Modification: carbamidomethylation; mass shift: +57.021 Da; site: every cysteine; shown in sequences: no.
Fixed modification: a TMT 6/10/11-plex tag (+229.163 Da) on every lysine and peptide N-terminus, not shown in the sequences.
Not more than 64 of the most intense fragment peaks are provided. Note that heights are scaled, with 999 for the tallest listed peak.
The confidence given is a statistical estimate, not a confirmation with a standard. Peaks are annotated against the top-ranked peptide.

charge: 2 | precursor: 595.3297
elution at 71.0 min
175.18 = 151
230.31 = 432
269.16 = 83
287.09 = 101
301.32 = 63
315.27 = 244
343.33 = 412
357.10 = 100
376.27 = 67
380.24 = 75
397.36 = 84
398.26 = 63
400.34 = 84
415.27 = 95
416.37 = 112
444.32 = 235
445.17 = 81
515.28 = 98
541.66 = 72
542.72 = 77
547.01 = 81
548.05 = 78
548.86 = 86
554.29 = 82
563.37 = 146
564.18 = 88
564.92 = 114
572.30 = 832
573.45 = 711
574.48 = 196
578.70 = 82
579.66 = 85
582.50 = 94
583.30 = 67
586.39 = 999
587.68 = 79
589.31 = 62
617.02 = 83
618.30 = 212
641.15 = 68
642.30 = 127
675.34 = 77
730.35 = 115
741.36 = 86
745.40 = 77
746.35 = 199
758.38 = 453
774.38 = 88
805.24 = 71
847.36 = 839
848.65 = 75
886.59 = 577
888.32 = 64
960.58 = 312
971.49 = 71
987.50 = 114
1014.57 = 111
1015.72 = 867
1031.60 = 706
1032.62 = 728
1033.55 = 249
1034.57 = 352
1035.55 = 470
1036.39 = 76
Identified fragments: 175.18 is y(1); 287.09 is y(2)-NH3; 315.27 is a(1); 343.33 is b(1); 415.27 is y(3)-NH3 or y(6)-H2O²⁺; 416.37 is a(2); 444.32 is b(2); 445.17 is b(2)+i; 554.29 is b(3)-H2O; 572.30 is b(3); 586.39 is p-H2O²⁺; 618.30 is y(4); 741.36 is b(4)-NH3; 746.35 is y(5); 758.38 is b(4); 847.36 is y(6); 886.59 is b(5); 1015.72 is b(6)
Hits: {"LTQWQER": "99%"}
Formula: C50[13C]4H85N14[15N]O15
Calculated monoisotopic mass: 1188.6454 Da
Explained intensity: 47%
Bonds covered: 6 of 6
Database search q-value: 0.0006
Protein match: Uncharacterized protein (PAPYR_1274, A0ABQ8USI8)
Residues: 120-126
Organism: Paratrimastix pyriformis

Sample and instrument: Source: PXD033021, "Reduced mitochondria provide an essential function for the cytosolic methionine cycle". The material is from Paratrimastix pyriformis. The enzyme used for digestion was trypsin. Fragmentation was carried out by CID, with Orbitrap Fusion as the instrument. Expect fragment mass errors of up to 0.5 m/z.